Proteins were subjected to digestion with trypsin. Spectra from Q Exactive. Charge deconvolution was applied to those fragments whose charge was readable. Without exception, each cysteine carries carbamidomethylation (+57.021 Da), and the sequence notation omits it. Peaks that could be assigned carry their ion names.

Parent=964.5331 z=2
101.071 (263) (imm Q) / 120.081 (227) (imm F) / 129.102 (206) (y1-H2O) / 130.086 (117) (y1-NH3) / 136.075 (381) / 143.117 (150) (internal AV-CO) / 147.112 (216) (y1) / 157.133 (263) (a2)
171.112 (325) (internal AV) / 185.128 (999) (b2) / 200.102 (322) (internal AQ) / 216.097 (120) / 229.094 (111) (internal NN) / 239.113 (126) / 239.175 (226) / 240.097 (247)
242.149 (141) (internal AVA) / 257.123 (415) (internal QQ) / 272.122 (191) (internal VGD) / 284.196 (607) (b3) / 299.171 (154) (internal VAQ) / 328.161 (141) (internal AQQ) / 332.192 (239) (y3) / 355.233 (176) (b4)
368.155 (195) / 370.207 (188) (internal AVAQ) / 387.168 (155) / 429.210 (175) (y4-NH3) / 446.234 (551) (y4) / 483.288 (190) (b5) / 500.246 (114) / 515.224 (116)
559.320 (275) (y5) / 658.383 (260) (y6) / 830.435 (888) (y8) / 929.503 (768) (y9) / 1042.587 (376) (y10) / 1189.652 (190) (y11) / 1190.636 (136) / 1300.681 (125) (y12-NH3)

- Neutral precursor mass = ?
  By the relation M = (m/z − 1.00728) × 2, M is 1927.052 Da.

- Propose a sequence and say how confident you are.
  {"IAVAQQQFIVGDVINNAK": "99%"}